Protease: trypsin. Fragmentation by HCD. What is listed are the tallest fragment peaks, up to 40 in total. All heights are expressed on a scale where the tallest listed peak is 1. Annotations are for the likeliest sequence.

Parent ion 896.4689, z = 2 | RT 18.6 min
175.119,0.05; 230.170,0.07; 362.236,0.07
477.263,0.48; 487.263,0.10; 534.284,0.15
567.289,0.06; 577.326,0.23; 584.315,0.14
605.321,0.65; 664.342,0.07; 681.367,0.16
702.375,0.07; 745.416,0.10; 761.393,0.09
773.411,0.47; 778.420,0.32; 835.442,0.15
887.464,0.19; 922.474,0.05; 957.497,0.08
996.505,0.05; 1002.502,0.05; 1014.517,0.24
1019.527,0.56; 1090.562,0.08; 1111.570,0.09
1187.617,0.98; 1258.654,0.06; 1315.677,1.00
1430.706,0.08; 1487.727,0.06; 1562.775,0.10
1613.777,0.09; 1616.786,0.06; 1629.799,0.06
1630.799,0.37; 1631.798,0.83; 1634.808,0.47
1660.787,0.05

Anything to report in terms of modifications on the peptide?
Yes. What should be reported: a TMTpro tag on the N-terminus.

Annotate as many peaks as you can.
y1 = 175.119 | y5 = 487.263 | y6 = 584.315 | y7 = 681.367 | y8 = 778.420 | y9 = 835.442 | y10 = 922.474 | y11 = 1019.527 | y12 = 1090.562 | y13 = 1187.617 | y14 = 1258.654 | y15 = 1315.677 | y16 = 1430.706 | b1 = 362.236 | b2 = 477.263 | b3 = 534.284 | b4 = 605.321 | b5 = 702.375 | b6 = 773.411 | b8 = 957.497 | b9 = 1014.517 | b10 = 1111.570 | y6-NH3 = 567.289 | y7-NH3 = 664.342 | y8-NH3 = 761.393 | y11-NH3 = 1002.502 | b9-H2O = 996.505 | a4 = 577.326 | a6 = 745.416 | precursor-H2O(2+) = 887.464

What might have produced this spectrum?
(+304.21)-GDGAPAPSGPPPPGTGR, almost certain

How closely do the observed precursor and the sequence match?
Computed m/z 896.4691, giving -0.2 ppm error.

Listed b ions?
b1, b2, b3, b4, b5, b6, b8, b9 and b10.

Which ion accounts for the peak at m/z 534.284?
m/z 534.284 is labelled b3, which refers to the first 3 residues (GDG), charge 1+.

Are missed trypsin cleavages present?
It has none.